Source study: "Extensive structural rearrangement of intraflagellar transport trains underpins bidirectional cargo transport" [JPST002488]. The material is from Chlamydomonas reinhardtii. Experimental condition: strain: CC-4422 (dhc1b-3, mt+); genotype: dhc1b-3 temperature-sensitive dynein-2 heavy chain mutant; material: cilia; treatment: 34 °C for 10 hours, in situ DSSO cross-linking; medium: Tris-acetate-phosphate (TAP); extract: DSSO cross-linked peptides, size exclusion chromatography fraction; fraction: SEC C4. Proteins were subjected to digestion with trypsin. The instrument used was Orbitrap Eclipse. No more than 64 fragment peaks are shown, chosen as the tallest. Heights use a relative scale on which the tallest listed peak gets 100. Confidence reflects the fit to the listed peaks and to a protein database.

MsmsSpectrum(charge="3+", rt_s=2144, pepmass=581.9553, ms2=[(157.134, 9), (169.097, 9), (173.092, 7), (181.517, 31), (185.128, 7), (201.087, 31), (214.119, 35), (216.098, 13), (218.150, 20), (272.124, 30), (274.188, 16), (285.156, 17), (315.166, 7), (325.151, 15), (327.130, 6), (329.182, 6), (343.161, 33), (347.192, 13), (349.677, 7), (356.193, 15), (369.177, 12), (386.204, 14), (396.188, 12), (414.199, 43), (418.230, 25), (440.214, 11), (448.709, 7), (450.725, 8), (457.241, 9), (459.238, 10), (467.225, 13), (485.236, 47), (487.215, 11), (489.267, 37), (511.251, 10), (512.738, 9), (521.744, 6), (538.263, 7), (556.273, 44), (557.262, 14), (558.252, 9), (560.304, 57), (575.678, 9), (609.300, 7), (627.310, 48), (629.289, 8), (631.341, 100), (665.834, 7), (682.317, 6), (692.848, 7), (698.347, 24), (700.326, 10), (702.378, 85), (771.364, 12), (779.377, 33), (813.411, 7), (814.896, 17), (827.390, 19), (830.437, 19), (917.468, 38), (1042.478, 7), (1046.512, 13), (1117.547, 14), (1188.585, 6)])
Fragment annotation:
218.150 y2 +AK
347.192 y3 +E
418.230 y4 +A
489.267 y5 +A
560.304 y6 +A
631.341 y7 +A
702.378 y8 +A
830.437 y9 +Q
917.468 y10 +S
459.238 y10^2
1046.512 y11 +E
1117.547 y12 +A
1188.585 y13 +A
665.834 y15^2 +AA
214.119 b3 +AAA
343.161 b4 +E
414.199 b5 +A
485.236 b6 +A
556.273 b7 +A
627.310 b8 +A
698.347 b9 +A
827.390 b10 +E
1042.478 b12 +SQ
329.182 y3-H2O
813.411 y9-NH3
450.725 y10-NH3^2
325.151 b4-H2O
396.188 b5-H2O
467.225 b6-H2O
538.263 b7-H2O
609.300 b8-H2O
315.166 a4
386.204 a5
457.241 a6
173.092 int AE-CO
201.087 int AE
216.098 int SQ
272.124 int AAE
285.156 int AAAA
Putative IDs: {"AAAEAAAAAESQAAAAAEAK": "99%"}
Modifications: none | Molecular formula: C71H118N22O29 | Precursor error: +0.3 ppm | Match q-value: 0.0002 | Source protein: Protein kinase domain-containing protein (CHLRE_03g164250v5, A0A2K3DWM0) | Position in protein: 876-895 | Measured neutral mass: 1742.844 Da